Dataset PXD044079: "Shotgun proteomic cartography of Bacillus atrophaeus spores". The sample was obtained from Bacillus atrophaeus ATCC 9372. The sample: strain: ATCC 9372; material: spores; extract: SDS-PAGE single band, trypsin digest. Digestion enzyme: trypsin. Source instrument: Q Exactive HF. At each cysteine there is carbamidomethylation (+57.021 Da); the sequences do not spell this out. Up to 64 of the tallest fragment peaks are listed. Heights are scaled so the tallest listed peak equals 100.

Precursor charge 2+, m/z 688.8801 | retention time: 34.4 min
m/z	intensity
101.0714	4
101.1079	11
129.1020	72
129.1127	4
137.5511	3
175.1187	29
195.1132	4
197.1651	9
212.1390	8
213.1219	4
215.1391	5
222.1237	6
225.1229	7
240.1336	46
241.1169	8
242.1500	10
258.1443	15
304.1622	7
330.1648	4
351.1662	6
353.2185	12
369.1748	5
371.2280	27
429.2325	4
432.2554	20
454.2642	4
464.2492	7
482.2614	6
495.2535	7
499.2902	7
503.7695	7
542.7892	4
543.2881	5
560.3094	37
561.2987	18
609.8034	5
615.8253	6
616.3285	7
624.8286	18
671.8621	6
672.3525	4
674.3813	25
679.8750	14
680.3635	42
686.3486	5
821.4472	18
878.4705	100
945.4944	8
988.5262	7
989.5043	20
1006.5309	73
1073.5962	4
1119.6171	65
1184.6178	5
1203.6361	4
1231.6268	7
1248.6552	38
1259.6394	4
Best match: KEIQGFIEKER (0.99)
Modified residues: none; Elemental formula: C61H101N17O19; Calculated monoisotopic mass: 1375.7460 Da; Bonds covered: 10 of 10; Organism: Bacillus atrophaeus; Measured neutral mass: 1375.746 Da
Labelled peaks:
101.0714	4	Imm-Q
101.1079	11	a1
129.1020	72	none
129.1127	4	Imm-R
137.5511	3	none
175.1187	29	y1
195.1132	4	none
197.1651	9	none
212.1390	8	none
213.1219	4	none
215.1391	5	none
222.1237	6	none
225.1229	7	none
240.1336	46	b2-H2O
241.1169	8	b2-NH3
242.1500	10	IQ internal
258.1443	15	b2
304.1622	7	y2
330.1648	4	none
351.1662	6	none
353.2185	12	b3-H2O
369.1748	5	none
371.2280	27	b3
429.2325	4	none
432.2554	20	y3
454.2642	4	none
464.2492	7	b8-H2O²⁺
482.2614	6	b4-NH3
495.2535	7	y8-NH3²⁺
499.2902	7	b4
503.7695	7	y8²⁺
542.7892	4	none
543.2881	5	y4-H2O
560.3094	37	y9²⁺
561.2987	18	y4
609.8034	5	none
615.8253	6	y10-H2O²⁺
616.3285	7	y10-H2O²⁺ iso1
624.8286	18	y10²⁺
671.8621	6	none
672.3525	4	none
674.3813	25	y5
679.8750	14	prec-H2O²⁺
680.3635	42	prec-NH3²⁺
686.3486	5	b6-NH3
821.4472	18	y6
878.4705	100	y7
945.4944	8	b8
988.5262	7	y8-H2O
989.5043	20	y8-NH3
1006.5309	73	y8
1073.5962	4	b9
1119.6171	65	y9
1184.6178	5	b10-H2O
1203.6361	4	none
1231.6268	7	y10-NH3
1248.6552	38	y10
1259.6394	4	none